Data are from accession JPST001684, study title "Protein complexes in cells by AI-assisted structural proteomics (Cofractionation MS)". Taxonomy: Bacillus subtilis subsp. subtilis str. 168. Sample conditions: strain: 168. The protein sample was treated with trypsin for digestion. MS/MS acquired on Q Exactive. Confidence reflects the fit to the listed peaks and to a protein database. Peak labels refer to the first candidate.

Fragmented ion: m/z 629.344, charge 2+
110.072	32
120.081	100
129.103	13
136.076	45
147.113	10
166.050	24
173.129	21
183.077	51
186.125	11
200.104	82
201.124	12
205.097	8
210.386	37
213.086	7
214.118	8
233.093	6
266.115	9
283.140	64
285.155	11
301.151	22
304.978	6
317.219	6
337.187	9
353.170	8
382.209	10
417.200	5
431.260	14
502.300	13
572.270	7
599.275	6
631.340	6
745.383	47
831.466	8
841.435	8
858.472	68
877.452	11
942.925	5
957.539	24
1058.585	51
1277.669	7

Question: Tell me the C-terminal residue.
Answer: The residue is lysine (K).

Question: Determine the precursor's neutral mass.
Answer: 1256.673 Da, found by subtracting 1.00728 from the m/z and multiplying the difference by 2.

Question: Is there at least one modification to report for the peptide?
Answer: No.

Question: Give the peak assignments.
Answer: 147.113 (y1 +K); 317.219 (y3 +GL); 431.260 (y4 +N); 502.300 (y5 +A); 631.340 (y6 +E); 745.383 (y7 +N); 858.472 (y8 +I); 957.539 (y9 +V); 1058.585 (y10 +T); 200.104 (b2 +AQ); 301.151 (b3 +T); 129.103 (y1-H2O); 841.435 (y8-NH3); 183.077 (b2-NH3); 283.140 (b3-H2O); 382.209 (b4-H2O); 173.129 (internal TV-CO); 201.124 (internal TV); 285.155 (internal NGL)

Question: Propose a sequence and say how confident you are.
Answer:
* AQTVINEANGLK (0.99)

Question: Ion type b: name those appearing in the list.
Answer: b2 and b3.

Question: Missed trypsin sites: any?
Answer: Missed sites: 0.